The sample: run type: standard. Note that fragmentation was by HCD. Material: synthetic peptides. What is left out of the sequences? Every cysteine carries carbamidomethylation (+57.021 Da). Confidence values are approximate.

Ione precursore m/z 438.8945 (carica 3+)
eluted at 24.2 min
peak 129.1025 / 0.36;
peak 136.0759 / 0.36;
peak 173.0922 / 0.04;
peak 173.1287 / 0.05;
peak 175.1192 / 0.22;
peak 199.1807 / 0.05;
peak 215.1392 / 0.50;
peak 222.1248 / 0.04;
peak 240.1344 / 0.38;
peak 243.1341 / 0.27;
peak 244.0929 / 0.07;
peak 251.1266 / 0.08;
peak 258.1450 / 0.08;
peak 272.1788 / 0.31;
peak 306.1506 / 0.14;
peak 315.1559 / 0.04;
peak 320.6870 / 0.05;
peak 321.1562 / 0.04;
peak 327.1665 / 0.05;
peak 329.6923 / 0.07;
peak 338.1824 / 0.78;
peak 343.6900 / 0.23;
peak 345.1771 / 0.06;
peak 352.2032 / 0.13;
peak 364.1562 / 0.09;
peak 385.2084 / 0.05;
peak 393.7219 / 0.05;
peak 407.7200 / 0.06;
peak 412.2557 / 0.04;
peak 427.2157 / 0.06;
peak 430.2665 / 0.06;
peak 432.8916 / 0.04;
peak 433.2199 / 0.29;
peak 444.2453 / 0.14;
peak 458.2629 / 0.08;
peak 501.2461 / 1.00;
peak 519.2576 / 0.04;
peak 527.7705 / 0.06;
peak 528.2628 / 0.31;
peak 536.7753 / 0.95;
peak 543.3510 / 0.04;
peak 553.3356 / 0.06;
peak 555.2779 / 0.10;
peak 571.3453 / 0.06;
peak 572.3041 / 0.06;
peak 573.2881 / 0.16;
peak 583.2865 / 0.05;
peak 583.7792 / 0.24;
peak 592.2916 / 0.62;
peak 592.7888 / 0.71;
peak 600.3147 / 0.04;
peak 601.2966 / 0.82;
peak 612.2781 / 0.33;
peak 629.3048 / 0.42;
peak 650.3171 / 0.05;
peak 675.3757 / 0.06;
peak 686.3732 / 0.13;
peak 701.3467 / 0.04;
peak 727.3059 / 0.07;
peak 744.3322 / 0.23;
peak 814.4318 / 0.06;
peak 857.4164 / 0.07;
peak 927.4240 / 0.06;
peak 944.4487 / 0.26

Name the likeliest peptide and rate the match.
LEKSIDQYYR (very high)

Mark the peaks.
y1 = 175.1192 | y2 = 338.1824 | y3 = 501.2461 | y3^2 = 251.1266 | y4 = 629.3048 | y4^2 = 315.1559 | y5 = 744.3322 | y6 = 857.4164 | y7 = 944.4487 | y8^2 = 536.7753 | y9^2 = 601.2966 | b2 = 243.1341 | b4 = 458.2629 | b5 = 571.3453 | b6 = 686.3732 | b6^2 = 343.6900 | b7 = 814.4318 | b7^2 = 407.7200 | y2-NH3 = 321.1562 | y4-NH3 = 612.2781 | y5-NH3 = 727.3059 | y5-NH3^2 = 364.1562 | y7-NH3 = 927.4240 | y8-H2O^2 = 527.7705 | y8-NH3^2 = 528.2628 | y9-H2O^2 = 592.2916 | y9-NH3^2 = 592.7888 | b5-H2O = 553.3356 | a2 = 215.1392 | a4 = 430.2665 | a5 = 543.3510 | prec-H2O^3 = 432.8916 | prec-NH3^3 = 433.2199 | EK-H2O internal = 240.1344 | DQ internal = 244.0929 | EK internal = 258.1450 | EKS-H2O internal = 327.1665 | EKS internal = 345.1771 | KSID internal = 444.2453 | immonium Y = 136.0759